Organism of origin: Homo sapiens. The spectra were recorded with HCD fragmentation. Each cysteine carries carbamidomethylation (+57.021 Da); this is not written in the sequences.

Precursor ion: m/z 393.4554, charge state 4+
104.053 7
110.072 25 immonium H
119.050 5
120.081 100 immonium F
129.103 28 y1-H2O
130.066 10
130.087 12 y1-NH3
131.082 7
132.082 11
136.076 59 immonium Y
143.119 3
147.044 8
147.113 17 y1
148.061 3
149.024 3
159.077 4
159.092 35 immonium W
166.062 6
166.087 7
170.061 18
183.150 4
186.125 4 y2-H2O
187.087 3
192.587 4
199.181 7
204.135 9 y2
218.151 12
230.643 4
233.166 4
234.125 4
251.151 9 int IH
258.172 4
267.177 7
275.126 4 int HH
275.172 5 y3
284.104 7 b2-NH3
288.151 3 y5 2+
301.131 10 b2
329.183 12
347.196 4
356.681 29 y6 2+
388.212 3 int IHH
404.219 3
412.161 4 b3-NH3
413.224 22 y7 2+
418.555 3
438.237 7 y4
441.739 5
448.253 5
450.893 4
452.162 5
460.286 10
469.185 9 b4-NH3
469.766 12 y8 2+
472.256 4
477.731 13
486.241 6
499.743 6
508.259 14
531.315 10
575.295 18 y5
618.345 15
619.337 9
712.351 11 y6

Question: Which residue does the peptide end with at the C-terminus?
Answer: Lysine, K.

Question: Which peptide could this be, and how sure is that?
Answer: WNQGFIIHHYAGK, probability 0.99

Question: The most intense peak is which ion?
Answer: The peak at m/z 120.081 comes from immonium F, that is, the immonium ion of phenylalanine.

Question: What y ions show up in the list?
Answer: y1, y2, y3, y4, y5, y6, y7 and y8.

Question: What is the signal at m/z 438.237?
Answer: The signal at m/z 438.237 is annotated y4: the last 4 residues (YAGK), charge 1+.

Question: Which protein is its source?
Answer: Unconventional myosin-Ie (MYO1E, Q12965), residues 498 to 510.